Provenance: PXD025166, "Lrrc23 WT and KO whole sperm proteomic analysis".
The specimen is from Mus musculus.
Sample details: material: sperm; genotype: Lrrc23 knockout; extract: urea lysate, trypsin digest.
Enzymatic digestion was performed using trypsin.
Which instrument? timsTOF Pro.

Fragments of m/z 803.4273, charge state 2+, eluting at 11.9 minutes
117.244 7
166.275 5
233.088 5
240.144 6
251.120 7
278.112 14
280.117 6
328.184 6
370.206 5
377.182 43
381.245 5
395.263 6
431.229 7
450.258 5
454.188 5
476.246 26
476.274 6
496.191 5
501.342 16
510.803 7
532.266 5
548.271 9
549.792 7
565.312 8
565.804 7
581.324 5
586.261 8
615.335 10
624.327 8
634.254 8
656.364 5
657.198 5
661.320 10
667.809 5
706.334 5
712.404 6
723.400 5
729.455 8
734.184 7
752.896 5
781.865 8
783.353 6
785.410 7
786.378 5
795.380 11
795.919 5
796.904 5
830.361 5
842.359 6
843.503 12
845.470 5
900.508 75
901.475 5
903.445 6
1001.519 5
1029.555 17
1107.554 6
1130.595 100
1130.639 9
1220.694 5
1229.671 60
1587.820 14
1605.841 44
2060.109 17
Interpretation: YNVVTEGNDIALLK[+57.0215], 0.30; YNVVTEGND[+57.0215]IALLK, 0.10
Peak identities, assuming the first: 278.112 [b2] | 377.182 [b3] | 476.246 [b4] | 501.342 [y4] | 565.804 [y10(2+)] | 615.335 [y11(2+)] | 656.364 [y12-NH3(2+)] | 706.334 [b6] | 729.455 [y6] | 843.503 [y7] | 900.508 [y8] | 1029.555 [y9] | 1130.595 [y10] | 1229.671 [y11] | 1605.841 [precursor]